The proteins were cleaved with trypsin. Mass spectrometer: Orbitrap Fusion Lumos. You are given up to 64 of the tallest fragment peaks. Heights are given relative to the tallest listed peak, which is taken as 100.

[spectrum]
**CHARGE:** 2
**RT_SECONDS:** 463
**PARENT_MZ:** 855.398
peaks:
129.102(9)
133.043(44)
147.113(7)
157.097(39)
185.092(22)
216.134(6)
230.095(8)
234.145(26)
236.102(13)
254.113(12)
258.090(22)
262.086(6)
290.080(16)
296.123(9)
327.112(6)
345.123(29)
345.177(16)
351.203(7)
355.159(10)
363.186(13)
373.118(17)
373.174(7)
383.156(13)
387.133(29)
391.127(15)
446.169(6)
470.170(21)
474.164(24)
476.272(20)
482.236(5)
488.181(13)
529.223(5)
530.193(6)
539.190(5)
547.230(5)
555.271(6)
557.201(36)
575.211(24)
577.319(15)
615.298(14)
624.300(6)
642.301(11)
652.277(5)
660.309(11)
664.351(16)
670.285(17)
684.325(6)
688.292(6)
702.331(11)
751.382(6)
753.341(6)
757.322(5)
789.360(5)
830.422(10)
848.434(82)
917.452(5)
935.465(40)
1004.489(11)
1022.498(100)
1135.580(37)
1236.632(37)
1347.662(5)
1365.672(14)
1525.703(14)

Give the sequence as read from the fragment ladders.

Neutral mass 1708.781 Da (precursor m/z 855.398, 2+).

y ions: C-terminus first, starting mass water plus a proton (19.018):
y1 147.113: +128.095 = K
y2 234.145: +87.032 = S
y3 363.186: +129.041 = E
y4 476.272: +113.086 = L/I
y5 577.319: +101.047 = T
y6 664.351: +87.032 = S
y7 751.382: +87.031 = S
y8 848.434: +97.052 = P
y9 935.465: +87.031 = S
y10 1022.498: +87.033 = S
y11 1135.580: +113.082 = L/I
y12 1236.632: +101.052 = T
y13 1365.672: +129.040 = E
y14 1525.703: +160.031 = C(+57.02)
Mass difference, last y ion to MH+: 184.09 = a mass that would fit P + S

The b series goes from the N-terminus, and its starting value is a proton (1.007):
b2 185.092: +184.085 = a mass that would fit P + S
b3 345.123: +160.031 = C(+57.02)
b4 474.164: +129.041 = E
b5 575.211: +101.047 = T
b6 688.292: +113.081 = L/I

Sequence with mass gaps: <gap 184.085>C[+57.0215]ETLSSPSSTLESK. I and L are not distinguished.

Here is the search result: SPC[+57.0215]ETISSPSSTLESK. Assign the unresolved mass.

184.085 = SP (calculated 184.085)
Whole peptide: calculated 1708.783 Da, measured 1708.781.

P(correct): 0.99
Ion assignments: 129.102: y1-H2O; 133.043: immonium C(cam); 147.113: y1; 157.097: a2; 185.092: b2; 216.134: y2-H2O; 230.095: PC[+57.0215]-CO internal; 234.145: y2; 258.090: PC[+57.0215] internal; 262.086: C[+57.0215]E-CO internal; 290.080: C[+57.0215]E internal; 327.112: b3-H2O; 345.123: b3; 345.177: y3-H2O; 363.186: y3; 373.118: C[+57.0215]ET-H2O internal; 373.174: PSST internal; 387.133: PC[+57.0215]E internal; 391.127: C[+57.0215]ET internal; 446.169: a4; 474.164: b4; 476.272: y4; 488.181: PC[+57.0215]ET internal; 557.201: b5-H2O; 575.211: b5; 577.319: y5; 615.298: PSSTLE internal; 664.351: y6; 670.285: b6-H2O; 688.292: b6; 751.382: y7; 757.322: b7-H2O; 830.422: y8-H2O; 848.434: y8; 917.452: y9-H2O; 935.465: y9; 1004.489: y10-H2O; 1022.498: y10; 1135.580: y11; 1236.632: y12; 1347.662: y13-H2O; 1365.672: y13; 1525.703: y14